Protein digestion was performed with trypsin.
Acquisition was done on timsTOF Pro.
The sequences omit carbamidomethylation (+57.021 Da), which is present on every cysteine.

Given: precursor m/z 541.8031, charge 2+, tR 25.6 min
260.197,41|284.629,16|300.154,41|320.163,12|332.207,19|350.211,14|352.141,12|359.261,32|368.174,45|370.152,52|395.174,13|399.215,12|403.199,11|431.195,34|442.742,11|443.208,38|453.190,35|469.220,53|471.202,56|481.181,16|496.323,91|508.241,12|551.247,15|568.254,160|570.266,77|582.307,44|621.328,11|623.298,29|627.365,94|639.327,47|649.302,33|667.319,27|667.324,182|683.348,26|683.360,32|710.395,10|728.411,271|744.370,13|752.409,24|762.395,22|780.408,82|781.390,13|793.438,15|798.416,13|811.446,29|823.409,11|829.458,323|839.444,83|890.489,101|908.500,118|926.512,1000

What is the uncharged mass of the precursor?
With 1.00728 as the proton mass, (m/z − 1.00728) × 2 = 1081.592 Da.

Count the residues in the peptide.
Its length is 10 residues.

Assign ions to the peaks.
y2 at 260.197, y3 at 359.261, y4 at 496.323, y5 at 627.365, y6 at 728.411, y7 at 829.458, y8 at 926.512, b8 at 823.409, y6-H2O at 710.395, y7-H2O at 811.446, y8-H2O at 908.500, b8-H2O++ at 403.199, int. PTT at 300.154, int. TMH-H2O at 352.141, int. MHV at 368.174, int. TMH at 370.152, int. PTTM at 431.195, int. TMHV at 469.220, int. TTMH at 471.202, int. PTTMH at 568.254, int. PTTMHV at 667.319

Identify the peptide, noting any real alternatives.
GVPTTMHVLK (prob. 0.99)

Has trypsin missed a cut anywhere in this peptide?
No.

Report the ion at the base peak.
That peak, m/z 926.512, is y8: the last 8 residues (PTTMHVLK), charge 1+.

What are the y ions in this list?
y2, y3, y4, y5, y6, y7 and y8.